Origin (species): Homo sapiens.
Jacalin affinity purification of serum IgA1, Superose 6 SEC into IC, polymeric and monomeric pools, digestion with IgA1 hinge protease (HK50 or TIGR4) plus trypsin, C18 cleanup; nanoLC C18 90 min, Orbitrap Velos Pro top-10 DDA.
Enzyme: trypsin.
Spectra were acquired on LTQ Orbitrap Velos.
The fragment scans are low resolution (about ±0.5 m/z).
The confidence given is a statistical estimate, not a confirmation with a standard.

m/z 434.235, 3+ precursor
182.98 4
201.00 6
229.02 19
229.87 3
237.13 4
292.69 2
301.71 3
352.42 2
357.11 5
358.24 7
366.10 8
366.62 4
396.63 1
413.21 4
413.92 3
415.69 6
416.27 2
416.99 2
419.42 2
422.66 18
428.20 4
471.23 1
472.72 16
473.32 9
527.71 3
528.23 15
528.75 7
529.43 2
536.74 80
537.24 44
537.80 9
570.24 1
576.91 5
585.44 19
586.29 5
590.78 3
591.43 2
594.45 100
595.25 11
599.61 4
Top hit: IDQNVEELKGR
Estimated probability: 90%
PTMs: none; Monoisotopic mass: 1299.6783 Da; Share of listed intensity explained: 60%; Bond coverage: 7 of 10; Measured neutral mass: 1299.683 Da; Order not fixed by the main ion series: L8-R11
Peak labels: 594.45 is y10++; 536.74 is y9++; 229.02 is b2; 472.72 is y8++; 528.23 is y9-NH3++ or y9-H2O++; 473.32 is y4; 366.10 is y6++; 201.00 is a2; 415.69 is y7++; 357.11 is b3; 301.71 is y5++; 570.24 is b5